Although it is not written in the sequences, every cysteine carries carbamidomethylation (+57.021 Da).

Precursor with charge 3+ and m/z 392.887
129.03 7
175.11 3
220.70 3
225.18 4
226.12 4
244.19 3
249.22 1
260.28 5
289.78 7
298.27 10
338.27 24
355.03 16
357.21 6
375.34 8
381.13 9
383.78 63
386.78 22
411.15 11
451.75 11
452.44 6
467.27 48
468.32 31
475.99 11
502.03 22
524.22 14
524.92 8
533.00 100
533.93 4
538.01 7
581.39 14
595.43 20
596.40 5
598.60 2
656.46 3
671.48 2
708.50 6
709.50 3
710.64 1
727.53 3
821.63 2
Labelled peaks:
- y7, 821.63
- y7 2+, 411.15
- y8 2+, 467.27
- y9 2+, 524.22
- b6, 708.50
- b3-H2O or y3-NH3, 338.27
- b6 2+ or y3, 355.03
- b6 13C, 709.50
Candidate peptides: {"EILNHTNISK[+8.0142]": "99%"}
Modifications: a heavy SILAC label on K10
Calculated monoisotopic mass: 1175.6390 Da
Share of listed intensity explained: 24%
Cleavages seen: 4 of 9
Precursor neutral mass: 1175.639 Da

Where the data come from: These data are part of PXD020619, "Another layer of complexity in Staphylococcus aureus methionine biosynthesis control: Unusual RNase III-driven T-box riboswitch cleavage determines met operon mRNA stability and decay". Organism: Staphylococcus aureus subsp. aureus str. Newman. The sample: strain: Newman; material: cells; medium: chemically defined medium without methionine; treatment: methionine addition after methionine deprivation; dose: 10 mM methionine. Digestion enzyme: trypsin. Fragment tolerance: 0.5 m/z.